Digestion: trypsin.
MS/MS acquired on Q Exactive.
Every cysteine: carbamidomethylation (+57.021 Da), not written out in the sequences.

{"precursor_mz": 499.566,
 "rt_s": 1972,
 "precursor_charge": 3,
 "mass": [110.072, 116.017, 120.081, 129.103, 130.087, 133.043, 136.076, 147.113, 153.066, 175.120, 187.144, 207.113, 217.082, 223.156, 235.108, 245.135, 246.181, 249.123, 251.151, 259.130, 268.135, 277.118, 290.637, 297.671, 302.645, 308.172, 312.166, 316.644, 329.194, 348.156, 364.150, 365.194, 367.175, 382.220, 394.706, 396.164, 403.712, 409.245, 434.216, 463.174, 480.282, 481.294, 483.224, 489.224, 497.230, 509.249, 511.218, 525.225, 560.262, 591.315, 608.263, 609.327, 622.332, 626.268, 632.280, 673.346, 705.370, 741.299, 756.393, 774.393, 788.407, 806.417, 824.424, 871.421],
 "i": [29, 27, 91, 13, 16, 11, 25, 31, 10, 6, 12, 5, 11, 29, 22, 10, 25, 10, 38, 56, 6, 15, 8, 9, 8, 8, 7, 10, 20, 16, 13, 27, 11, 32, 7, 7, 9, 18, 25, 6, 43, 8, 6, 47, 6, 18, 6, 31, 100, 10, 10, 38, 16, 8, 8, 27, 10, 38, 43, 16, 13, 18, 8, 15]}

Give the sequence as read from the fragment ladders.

Precursor neutral mass is 1495.676 Da (m/z 499.566, charge state 3+).

From a start of water plus a proton (19.018), the y ions read from the C-terminal end:
y1 147.113: +128.095 = K
y2 246.181: +99.068 = V
y3 409.245: +163.064 = Y
y4 480.282: +71.037 = A
y5 609.327: +129.045 = E
y6 756.393: +147.066 = F
y7 871.421: +115.028 = D
From the end of the y ladder to the whole peptide (MH+): 625.26 = a gap, not read here

The b-ion series, read from the N-terminus, with a start of 1.007 (one proton):
b2 251.151: +250.144 = tentatively H + L/I, order unknown
b3 308.172: +57.021 = G
b4 365.194: +57.022 = G
b5 525.225: +160.031 = C(+57.02)
b6 626.268: +101.043 = T
b7 741.299: +115.031 = D

What the steps support is [gap 250.144]GGCTDFEAYVK; they leave the rest open.

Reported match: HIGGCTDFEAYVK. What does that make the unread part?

250.144: HI, 250.143 by calculation
Peptide mass: 1495.677 Da (calculated).

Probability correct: 0.99
Annotation: 110.07: imm(H) | 120.08: imm(F) | 129.10: y1-H2O | 130.09: y1-NH3 | 133.04: imm(C(cam)) | 136.08: imm(Y) | 147.11: y1 | 207.11: int(AY-CO) | 217.08: int(TD) | 223.16: a2 | 235.11: int(AY) | 246.18: y2 | 249.12: int(FE-CO) | 251.15: b2 | 277.12: int(FE) | 308.17: b3 | 348.16: int(FEA) | 364.15: int(TDF) | 365.19: b4 | 409.25: y3 | 480.28: y4 | 481.29: y4 isotope | 497.23: a5 | 511.22: int(FEAY) | 525.23: b5 | 591.32: y5-H2O | 608.26: b6-H2O | 609.33: y5 | 626.27: b6 | 741.30: b7 | 756.39: y6 | 871.42: y7
Further peaks fit a co-eluting peptide: SNHGLLTTIACGPR [z=3] - 175.12: y1 | 329.19: y3 | 396.16: b4 | 489.22: y4 | 509.25: b5 | 560.26: y5 | 622.33: b6 | 673.35: y6 | 774.39: y7 | 824.42: b8